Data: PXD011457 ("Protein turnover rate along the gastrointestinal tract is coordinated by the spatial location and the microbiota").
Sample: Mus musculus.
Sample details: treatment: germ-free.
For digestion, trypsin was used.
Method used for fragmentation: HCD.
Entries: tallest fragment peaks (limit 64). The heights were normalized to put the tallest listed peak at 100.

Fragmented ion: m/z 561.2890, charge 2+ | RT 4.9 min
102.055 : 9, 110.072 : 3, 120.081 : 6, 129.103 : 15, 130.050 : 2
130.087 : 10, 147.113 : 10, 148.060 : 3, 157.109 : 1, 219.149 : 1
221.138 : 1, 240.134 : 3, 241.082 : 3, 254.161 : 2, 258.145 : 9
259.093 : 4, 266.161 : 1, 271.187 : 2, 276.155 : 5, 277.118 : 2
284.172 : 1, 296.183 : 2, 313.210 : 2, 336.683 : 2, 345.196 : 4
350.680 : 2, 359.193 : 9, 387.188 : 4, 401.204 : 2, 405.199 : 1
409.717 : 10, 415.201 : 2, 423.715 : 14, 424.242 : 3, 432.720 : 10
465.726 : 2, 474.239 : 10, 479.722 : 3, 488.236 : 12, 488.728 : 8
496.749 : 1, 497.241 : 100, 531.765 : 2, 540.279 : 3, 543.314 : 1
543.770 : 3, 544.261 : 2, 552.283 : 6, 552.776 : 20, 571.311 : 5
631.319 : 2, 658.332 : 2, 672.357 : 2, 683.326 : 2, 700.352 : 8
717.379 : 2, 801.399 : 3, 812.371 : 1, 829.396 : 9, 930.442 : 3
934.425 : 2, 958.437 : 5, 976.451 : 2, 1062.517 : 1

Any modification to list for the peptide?
No.

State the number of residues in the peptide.
8 residues in total.

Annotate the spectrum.
m/z 147.113: y1 +K
m/z 276.155: y2 +E
m/z 405.199: y3 +E
m/z 313.210: b2 +RR
m/z 717.379: b5 +QFE
m/z 359.193: b5^2
m/z 423.715: b6^2 +E
m/z 488.236: b7^2 +E
m/z 129.103: y1-H2O
m/z 130.087: y1-NH3
m/z 258.145: y2-H2O
m/z 387.188: y3-H2O
m/z 296.183: b2-NH3
m/z 424.242: b3-NH3
m/z 571.311: b4-NH3
m/z 700.352: b5-NH3
m/z 350.680: b5-NH3^2
m/z 829.396: b6-NH3
m/z 415.201: b6-NH3^2
m/z 958.437: b7-NH3
m/z 479.722: b7-NH3^2
m/z 552.283: precursor-H2O^2
m/z 552.776: precursor-NH3^2
m/z 241.082: internal EE-H2O
m/z 259.093: internal EE
m/z 277.118: internal FE
m/z 102.055: E immonium
m/z 120.081: F immonium

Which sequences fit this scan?
RRQFEEEK
Posterior probability: 0.99
Runners-up: n/a

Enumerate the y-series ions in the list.
y1, y2 and y3.

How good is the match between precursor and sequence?
Expected m/z 561.2885; deviation +0.8 ppm.

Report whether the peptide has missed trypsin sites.
2 (after R1 and R2).